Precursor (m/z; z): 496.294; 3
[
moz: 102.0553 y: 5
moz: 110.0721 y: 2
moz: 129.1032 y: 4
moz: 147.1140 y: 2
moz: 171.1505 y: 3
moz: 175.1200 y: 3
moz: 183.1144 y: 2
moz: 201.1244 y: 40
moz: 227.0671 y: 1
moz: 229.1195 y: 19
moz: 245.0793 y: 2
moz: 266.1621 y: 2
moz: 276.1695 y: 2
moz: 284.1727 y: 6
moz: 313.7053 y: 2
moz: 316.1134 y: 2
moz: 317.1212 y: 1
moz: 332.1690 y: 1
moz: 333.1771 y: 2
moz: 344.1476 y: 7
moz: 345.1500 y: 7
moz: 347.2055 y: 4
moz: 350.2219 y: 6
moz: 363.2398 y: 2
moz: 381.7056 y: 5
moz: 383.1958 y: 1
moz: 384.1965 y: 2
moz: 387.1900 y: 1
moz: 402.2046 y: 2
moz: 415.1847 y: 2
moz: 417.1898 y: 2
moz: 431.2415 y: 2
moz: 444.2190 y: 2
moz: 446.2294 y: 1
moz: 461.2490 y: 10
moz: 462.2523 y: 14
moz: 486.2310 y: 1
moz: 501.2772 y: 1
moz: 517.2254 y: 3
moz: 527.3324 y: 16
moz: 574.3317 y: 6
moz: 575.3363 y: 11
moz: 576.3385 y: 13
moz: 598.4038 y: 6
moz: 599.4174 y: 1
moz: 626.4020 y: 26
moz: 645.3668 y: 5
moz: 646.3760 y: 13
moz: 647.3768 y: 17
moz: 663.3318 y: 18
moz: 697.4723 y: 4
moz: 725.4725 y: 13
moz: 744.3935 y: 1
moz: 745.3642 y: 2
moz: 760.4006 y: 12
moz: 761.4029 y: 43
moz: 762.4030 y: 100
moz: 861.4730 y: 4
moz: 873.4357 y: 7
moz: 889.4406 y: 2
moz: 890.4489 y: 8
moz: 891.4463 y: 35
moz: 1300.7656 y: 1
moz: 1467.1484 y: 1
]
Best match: RVLTGVVVSDKADK (confidence 90%)
Elemental formula: C64H115N19O21; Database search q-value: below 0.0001; From protein: Small ribosomal subunit protein uS17 (rpsQ, A0A4P6HP26); Neutral mass: 1485.860 Da; Order not shown by the fragments: R1-G5, S9-K11, A12-D13
Annotated peaks:
[
moz: 102.0553 y: 5 label: ?
moz: 110.0721 y: 2 label: ?
moz: 129.1032 y: 4 label: y1-H2O
moz: 147.1140 y: 2 label: y1
moz: 171.1505 y: 3 label: ?
moz: 175.1200 y: 3 label: ?
moz: 183.1144 y: 2 label: ?
moz: 201.1244 y: 40 label: ?
moz: 227.0671 y: 1 label: ?
moz: 229.1195 y: 19 label: ?
moz: 245.0793 y: 2 label: ?
moz: 266.1621 y: 2 label: ?
moz: 276.1695 y: 2 label: ?
moz: 284.1727 y: 6 label: ?
moz: 313.7053 y: 2 label: b6(2+)
moz: 316.1134 y: 2 label: ?
moz: 317.1212 y: 1 label: ?
moz: 332.1690 y: 1 label: y6(2+)
moz: 333.1771 y: 2 label: y3
moz: 344.1476 y: 7 label: ?
moz: 345.1500 y: 7 label: ?
moz: 347.2055 y: 4 label: ?
moz: 350.2219 y: 6 label: ?
moz: 363.2398 y: 2 label: b7(2+)
moz: 381.7056 y: 5 label: y7(2+)
moz: 383.1958 y: 1 label: ?
moz: 384.1965 y: 2 label: ?
moz: 387.1900 y: 1 label: ?
moz: 402.2046 y: 2 label: ?
moz: 415.1847 y: 2 label: ?
moz: 417.1898 y: 2 label: ?
moz: 431.2415 y: 2 label: y8(2+)
moz: 444.2190 y: 2 label: ?
moz: 446.2294 y: 1 label: ?
moz: 461.2490 y: 10 label: ?
moz: 462.2523 y: 14 label: ?
moz: 486.2310 y: 1 label: ?
moz: 501.2772 y: 1 label: ?
moz: 517.2254 y: 3 label: ?
moz: 527.3324 y: 16 label: b5
moz: 574.3317 y: 6 label: ?
moz: 575.3363 y: 11 label: ?
moz: 576.3385 y: 13 label: ?
moz: 598.4038 y: 6 label: a6
moz: 599.4174 y: 1 label: ?
moz: 626.4020 y: 26 label: b6
moz: 645.3668 y: 5 label: ?
moz: 646.3760 y: 13 label: ?
moz: 647.3768 y: 17 label: ?
moz: 663.3318 y: 18 label: y6
moz: 697.4723 y: 4 label: a7
moz: 725.4725 y: 13 label: b7
moz: 744.3935 y: 1 label: y7-H2O
moz: 745.3642 y: 2 label: ?
moz: 760.4006 y: 12 label: ?
moz: 761.4029 y: 43 label: ?
moz: 762.4030 y: 100 label: y7
moz: 861.4730 y: 4 label: y8
moz: 873.4357 y: 7 label: ?
moz: 889.4406 y: 2 label: ?
moz: 890.4489 y: 8 label: ?
moz: 891.4463 y: 35 label: ?
moz: 1300.7656 y: 1 label: ?
moz: 1467.1484 y: 1 label: ?
]
Likely co-fragmented peptide: VEDALNATR (2+, m/z 494.76): 175.1200 is y1; 229.1195 is b2; 276.1695 is y2; 344.1476 is b3; 347.2055 is y3; 415.1847 is b4; 461.2490 is y4; 574.3317 is y5; 760.4006 is y7; 889.4406 is y8

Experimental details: Sample conditions: material: cells; genotype: wild type; treatment: electron donor: methanol; dose: 20 mM; medium: sulfate basal medium with cobalt and vitamin B12; time: mid-exponential phase. Proteins were digested with trypsin. Acquired on Orbitrap Exploris 480 with HCD.